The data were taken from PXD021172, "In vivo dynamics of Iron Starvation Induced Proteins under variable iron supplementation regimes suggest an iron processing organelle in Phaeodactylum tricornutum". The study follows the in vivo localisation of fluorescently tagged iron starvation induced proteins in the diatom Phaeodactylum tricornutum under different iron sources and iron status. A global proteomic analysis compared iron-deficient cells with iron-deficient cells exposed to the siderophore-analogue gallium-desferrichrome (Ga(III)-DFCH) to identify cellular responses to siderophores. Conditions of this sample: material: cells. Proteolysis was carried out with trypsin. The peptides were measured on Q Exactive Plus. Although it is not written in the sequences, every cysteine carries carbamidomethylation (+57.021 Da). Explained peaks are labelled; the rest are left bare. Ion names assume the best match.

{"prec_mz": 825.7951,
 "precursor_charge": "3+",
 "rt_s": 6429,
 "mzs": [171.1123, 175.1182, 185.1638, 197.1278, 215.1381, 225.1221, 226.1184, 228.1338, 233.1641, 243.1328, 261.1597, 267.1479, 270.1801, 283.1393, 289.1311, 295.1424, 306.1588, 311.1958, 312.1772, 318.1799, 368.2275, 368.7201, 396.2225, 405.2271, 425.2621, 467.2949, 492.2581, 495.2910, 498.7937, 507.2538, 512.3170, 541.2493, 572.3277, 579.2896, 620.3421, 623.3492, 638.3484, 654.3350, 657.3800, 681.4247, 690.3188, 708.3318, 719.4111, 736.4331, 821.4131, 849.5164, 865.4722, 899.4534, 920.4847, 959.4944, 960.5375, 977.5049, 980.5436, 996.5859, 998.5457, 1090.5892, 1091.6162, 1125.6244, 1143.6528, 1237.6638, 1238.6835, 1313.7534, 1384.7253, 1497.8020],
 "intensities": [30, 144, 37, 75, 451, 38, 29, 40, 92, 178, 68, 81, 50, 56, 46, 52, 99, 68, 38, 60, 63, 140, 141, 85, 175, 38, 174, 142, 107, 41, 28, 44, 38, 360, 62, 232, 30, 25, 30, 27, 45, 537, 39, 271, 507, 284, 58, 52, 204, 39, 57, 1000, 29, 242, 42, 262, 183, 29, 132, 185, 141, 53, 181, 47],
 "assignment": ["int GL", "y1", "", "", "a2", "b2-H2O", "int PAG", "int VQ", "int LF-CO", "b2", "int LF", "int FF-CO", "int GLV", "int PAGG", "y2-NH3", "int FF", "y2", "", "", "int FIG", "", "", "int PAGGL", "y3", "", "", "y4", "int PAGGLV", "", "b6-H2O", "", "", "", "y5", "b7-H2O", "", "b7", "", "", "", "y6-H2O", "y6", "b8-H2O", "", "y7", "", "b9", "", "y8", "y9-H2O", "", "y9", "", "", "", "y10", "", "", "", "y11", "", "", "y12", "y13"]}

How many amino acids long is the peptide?
Length: 23 residues.

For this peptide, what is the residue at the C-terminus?
Arginine [R].

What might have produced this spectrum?
EIPAGGLVQLLFFIGVLESSVMR (0.99)

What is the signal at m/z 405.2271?
That peak, m/z 405.2271, is y3: the last 3 residues (VMR), charge 1+.

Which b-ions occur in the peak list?
b2, b7 and b9.

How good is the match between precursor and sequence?
m/z (calc) = 825.7942; error = +1.1 ppm.

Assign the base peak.
Ion: y9. m/z: 977.5049. Corresponds to the last 9 residues (GVLESSVMR), charge 1+.